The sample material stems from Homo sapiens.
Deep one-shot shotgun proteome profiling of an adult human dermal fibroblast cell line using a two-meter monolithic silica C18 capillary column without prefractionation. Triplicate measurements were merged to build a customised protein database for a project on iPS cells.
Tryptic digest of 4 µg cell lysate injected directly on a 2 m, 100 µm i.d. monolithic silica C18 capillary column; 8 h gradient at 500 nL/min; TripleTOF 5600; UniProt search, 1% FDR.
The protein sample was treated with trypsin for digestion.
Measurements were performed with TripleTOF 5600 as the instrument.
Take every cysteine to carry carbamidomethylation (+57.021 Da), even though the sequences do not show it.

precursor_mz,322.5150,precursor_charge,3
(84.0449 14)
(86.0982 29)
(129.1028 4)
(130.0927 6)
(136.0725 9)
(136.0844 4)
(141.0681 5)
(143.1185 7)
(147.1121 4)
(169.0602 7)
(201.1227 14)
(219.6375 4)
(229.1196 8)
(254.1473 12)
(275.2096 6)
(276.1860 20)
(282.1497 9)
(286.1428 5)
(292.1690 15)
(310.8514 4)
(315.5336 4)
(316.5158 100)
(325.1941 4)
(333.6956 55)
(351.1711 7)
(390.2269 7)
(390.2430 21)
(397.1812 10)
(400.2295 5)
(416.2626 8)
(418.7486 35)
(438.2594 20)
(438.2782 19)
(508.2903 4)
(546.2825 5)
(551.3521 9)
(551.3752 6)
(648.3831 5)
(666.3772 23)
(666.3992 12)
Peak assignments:
y(1)+ +K: 147.1121
y(2)+ +K: 275.2096
y(3)+ +Y: 438.2782
y(3)++: 219.6375
y(4)+ +I: 551.3521
y(4)++: 276.1860
y(5)+ +D: 666.3772
y(5)++: 333.6956
y(6)++ +L: 390.2430
y(7)++ +G: 418.7486
y(1)-H2O+: 129.1028
y(5)-H2O+: 648.3831
b(2)-H2O+: 169.0602
b(3)-H2O+: 282.1497
precursor-H2O+++: 316.5158
internal-LD-CO: 201.1227
internal-LD: 229.1196
internal-GLD: 286.1428
internal-YK: 292.1690
immonium E-H2O: 84.0449
immonium L/I: 86.0982
Shortlist:
* EGLDIYKK, very strong, 99%
Mods: none | Theoretical neutral mass: 964.5229 Da | Cleavages seen: 7 of 7 | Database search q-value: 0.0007 | Protein: Phosphatidylinositol-binding clathrin assembly protein (PICALM, Q13492) | Precursor neutral mass: 964.523 Da